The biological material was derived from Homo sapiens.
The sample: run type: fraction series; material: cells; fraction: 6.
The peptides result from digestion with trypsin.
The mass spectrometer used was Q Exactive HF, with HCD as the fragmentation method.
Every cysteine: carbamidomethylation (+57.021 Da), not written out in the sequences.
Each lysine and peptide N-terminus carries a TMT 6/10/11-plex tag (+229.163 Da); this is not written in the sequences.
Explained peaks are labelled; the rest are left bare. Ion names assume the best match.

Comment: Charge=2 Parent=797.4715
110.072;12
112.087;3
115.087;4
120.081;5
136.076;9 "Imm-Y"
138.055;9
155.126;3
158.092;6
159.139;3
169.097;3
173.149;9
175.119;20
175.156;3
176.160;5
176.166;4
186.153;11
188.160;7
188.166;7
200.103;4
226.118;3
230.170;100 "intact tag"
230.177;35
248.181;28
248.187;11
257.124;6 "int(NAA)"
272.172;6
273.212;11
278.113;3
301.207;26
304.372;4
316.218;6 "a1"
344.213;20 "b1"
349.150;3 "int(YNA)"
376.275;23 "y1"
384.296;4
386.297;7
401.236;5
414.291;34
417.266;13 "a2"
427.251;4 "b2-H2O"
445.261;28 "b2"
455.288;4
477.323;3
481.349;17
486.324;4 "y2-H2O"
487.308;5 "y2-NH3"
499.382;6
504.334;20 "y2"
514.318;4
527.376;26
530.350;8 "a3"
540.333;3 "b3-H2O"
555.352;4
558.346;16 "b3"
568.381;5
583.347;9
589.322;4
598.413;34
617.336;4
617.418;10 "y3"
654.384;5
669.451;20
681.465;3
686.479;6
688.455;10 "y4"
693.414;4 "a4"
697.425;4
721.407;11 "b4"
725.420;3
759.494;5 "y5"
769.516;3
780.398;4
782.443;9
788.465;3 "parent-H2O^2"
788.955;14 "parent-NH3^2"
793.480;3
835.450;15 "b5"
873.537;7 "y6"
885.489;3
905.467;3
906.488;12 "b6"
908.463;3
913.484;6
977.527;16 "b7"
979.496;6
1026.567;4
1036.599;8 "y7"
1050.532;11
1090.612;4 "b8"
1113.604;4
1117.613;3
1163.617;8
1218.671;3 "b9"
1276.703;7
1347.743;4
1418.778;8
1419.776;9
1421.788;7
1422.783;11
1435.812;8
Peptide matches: {"NTIYNAAIQK": "99%"}
PTMs: only the fixed ones | Error: -0.5 ppm | Bond coverage: 9 of 9 | Protein match: Protein arginine N-methyltransferase 9 (PRMT9, Q6P2P2) | Protein positions: 163-172 | Neutral mass: 1592.928 Da | Order not fixed by the main ion series: none